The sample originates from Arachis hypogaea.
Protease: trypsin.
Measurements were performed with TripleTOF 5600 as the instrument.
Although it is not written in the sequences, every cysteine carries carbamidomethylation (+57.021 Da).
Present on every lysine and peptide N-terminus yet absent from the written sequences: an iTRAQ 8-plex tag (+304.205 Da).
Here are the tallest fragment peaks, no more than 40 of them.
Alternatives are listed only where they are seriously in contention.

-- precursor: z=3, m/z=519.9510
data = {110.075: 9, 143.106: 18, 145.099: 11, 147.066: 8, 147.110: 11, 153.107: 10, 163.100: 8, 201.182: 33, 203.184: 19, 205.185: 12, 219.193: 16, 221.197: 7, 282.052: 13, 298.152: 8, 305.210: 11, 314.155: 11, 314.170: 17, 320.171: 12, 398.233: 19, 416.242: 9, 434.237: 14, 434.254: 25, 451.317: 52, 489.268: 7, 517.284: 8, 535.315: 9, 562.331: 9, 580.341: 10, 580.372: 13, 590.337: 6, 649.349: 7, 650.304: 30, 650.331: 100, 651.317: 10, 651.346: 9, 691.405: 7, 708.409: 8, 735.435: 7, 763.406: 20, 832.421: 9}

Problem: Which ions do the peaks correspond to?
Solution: y1 at 451.317, y2 at 580.372, y3 at 708.409, y4^2 at 398.233, b1 at 434.254, b2 at 535.315, b3 at 650.331, b4 at 763.406, y2-18 at 562.331, y3-17 at 691.405, b2-18 at 517.284, b5-18 at 832.421, tag ion at 305.210

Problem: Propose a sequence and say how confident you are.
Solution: ETDLSQEK (confidence 0.99)